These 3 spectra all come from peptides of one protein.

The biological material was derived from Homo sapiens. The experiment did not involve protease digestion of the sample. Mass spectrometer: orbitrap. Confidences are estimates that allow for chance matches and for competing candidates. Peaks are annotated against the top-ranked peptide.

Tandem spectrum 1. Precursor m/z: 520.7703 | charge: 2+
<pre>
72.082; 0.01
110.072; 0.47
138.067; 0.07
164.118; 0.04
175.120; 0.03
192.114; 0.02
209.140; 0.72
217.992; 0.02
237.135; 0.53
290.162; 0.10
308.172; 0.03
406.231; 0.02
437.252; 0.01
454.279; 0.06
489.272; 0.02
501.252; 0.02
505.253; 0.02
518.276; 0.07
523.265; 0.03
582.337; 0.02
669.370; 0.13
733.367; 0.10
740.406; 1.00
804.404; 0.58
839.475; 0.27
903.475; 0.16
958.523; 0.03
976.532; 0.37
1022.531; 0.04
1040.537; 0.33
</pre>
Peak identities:
- immonium V, 72.082
- immonium H, 110.072
- y1, 175.120
- a2, 209.140
- b2, 237.135
- b3-H2O, 290.162
- b3, 308.172
- y4-CH4SO, 454.279
- y4-NH3, 501.252
- b5-H2O, 505.253
- y4, 518.276
- b5, 523.265
- y5-CH4SO, 582.337
- y6-CH4SO, 669.370
- y6, 733.367
- y7-CH4SO, 740.406
- y7, 804.404
- y8-CH4SO, 839.475
- y8, 903.475
- p, 1040.537
Hits:
#1 HVASQPVM(ox)R [99%]

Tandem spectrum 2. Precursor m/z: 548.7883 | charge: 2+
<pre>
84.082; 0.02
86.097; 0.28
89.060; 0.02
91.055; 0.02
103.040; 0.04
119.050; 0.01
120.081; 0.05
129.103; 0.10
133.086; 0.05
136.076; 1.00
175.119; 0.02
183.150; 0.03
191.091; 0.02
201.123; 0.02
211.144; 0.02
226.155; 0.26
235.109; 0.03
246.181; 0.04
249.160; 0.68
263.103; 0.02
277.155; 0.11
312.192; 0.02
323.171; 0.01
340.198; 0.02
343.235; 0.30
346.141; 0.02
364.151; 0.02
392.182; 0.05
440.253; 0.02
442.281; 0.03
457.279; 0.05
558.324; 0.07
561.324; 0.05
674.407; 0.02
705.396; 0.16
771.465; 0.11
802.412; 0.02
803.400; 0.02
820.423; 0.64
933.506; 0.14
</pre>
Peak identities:
- immonium K-NH3, 84.082
- immonium L/I, 86.097
- immonium F, 120.081
- immonium Y, 136.076
- internal PK, 226.155
- internal DF-CO, 235.109
- y2, 246.181
- a2, 249.160
- internal DF, 263.103
- b2, 277.155
- internal NPK, 340.198
- y3, 343.235
- internal DFT-H2O, 346.141
- internal DFT, 364.151
- b3, 392.182
- y4-NH3, 440.253
- y4, 457.279
- y5, 558.324
- y6, 705.396
- y7-H2O, 802.412
- y7-NH3, 803.400
- y7, 820.423
- y8, 933.506
Hits:
#1 YLDFTNPKV [99%]

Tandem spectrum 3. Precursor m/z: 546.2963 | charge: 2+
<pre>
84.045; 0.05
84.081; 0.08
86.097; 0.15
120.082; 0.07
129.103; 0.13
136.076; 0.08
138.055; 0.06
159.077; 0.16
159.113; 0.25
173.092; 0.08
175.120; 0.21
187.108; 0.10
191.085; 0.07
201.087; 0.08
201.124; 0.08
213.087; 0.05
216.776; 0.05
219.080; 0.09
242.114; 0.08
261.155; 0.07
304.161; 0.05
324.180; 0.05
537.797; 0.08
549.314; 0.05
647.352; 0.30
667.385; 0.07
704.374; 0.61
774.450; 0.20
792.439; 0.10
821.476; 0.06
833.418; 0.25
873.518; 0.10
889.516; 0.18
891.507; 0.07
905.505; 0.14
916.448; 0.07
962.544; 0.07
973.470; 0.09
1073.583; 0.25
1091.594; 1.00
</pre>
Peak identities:
- immonium E-H2O, 84.045
- immonium K-NH3, 84.081
- immonium L/I, 86.097
- immonium F, 120.082
- a2, 173.092
- y1, 175.120
- b2, 201.087
- y4, 549.314
- y6, 792.439
- y7, 891.507
- y8, 962.544
- p, 1091.594
Hits:
#1 EAVDKNIFR [99%]

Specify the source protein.
Neutral alpha-glucosidase C (GANC, Q8TET4).

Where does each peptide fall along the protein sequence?
EAVDKNIFR (14-22), YLDFTNPKV (478-486), HVASQPVMR (688-696).

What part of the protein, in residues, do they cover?
27 of the 914 residues, or 3%.